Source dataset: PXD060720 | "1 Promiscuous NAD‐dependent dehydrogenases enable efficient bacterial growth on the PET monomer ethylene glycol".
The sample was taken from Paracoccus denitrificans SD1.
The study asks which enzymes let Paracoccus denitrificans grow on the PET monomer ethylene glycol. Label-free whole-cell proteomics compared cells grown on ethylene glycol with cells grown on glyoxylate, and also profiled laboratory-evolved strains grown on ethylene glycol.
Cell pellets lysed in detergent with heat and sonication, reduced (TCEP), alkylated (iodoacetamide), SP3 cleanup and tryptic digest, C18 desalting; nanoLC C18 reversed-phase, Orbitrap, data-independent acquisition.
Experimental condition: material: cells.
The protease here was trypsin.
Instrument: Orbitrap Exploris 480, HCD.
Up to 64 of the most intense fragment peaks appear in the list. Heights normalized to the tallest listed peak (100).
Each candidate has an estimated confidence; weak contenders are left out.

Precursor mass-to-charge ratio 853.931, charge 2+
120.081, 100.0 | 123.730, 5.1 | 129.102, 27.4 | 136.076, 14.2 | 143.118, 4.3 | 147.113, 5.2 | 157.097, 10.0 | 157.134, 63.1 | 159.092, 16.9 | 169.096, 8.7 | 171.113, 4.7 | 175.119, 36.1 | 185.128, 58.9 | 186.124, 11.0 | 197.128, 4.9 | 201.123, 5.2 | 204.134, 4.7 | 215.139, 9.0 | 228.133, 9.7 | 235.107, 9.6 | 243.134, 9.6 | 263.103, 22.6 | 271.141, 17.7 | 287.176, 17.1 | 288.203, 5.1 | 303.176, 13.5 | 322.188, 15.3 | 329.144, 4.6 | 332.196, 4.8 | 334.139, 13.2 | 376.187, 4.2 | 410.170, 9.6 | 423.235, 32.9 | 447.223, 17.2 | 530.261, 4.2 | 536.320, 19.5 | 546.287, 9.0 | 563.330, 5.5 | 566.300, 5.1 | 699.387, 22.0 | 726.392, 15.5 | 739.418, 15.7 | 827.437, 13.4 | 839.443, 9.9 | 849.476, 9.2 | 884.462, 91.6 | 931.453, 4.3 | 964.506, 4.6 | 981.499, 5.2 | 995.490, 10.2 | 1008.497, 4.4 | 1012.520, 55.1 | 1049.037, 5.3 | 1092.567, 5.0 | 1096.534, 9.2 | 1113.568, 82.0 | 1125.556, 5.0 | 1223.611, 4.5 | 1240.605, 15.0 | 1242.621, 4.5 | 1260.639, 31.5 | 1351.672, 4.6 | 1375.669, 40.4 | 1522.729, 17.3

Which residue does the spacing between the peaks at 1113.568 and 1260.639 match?
gap=147.071; residue=phenylalanine (F); residue mass=147.068

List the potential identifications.
1. ALFDFTQGQYLTFR	0.99

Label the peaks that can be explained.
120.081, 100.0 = imm F | 123.730, 5.1 = unassigned | 129.102, 27.4 = unassigned | 136.076, 14.2 = imm Y | 143.118, 4.3 = unassigned | 147.113, 5.2 = unassigned | 157.097, 10.0 = unassigned | 157.134, 63.1 = a2 | 159.092, 16.9 = unassigned | 169.096, 8.7 = unassigned | 171.113, 4.7 = unassigned | 175.119, 36.1 = y1 | 185.128, 58.9 = b2 | 186.124, 11.0 = unassigned | 197.128, 4.9 = int LT-H2O | 201.123, 5.2 = unassigned | 204.134, 4.7 = unassigned | 215.139, 9.0 = int LT | 228.133, 9.7 = unassigned | 235.107, 9.6 = int FD-CO | 243.134, 9.6 = unassigned | 263.103, 22.6 = int FD | 271.141, 17.7 = unassigned | 287.176, 17.1 = unassigned | 288.203, 5.1 = unassigned | 303.176, 13.5 = unassigned | 322.188, 15.3 = y2 | 329.144, 4.6 = unassigned | 332.196, 4.8 = b3 | 334.139, 13.2 = unassigned | 376.187, 4.2 = int LFD | 410.170, 9.6 = int FDF | 423.235, 32.9 = y3 | 447.223, 17.2 = b4 | 530.261, 4.2 = unassigned | 536.320, 19.5 = y4 | 546.287, 9.0 = unassigned | 563.330, 5.5 = unassigned | 566.300, 5.1 = unassigned | 699.387, 22.0 = y5 | 726.392, 15.5 = unassigned | 739.418, 15.7 = unassigned | 827.437, 13.4 = y6 | 839.443, 9.9 = unassigned | 849.476, 9.2 = unassigned | 884.462, 91.6 = y7 | 931.453, 4.3 = unassigned | 964.506, 4.6 = unassigned | 981.499, 5.2 = unassigned | 995.490, 10.2 = y8-NH3 | 1008.497, 4.4 = unassigned | 1012.520, 55.1 = y8 | 1049.037, 5.3 = unassigned | 1092.567, 5.0 = unassigned | 1096.534, 9.2 = y9-NH3 | 1113.568, 82.0 = y9 | 1125.556, 5.0 = unassigned | 1223.611, 4.5 = unassigned | 1240.605, 15.0 = unassigned | 1242.621, 4.5 = y10-H2O | 1260.639, 31.5 = y10 | 1351.672, 4.6 = unassigned | 1375.669, 40.4 = y11 | 1522.729, 17.3 = y12

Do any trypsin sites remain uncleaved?
Zero missed sites.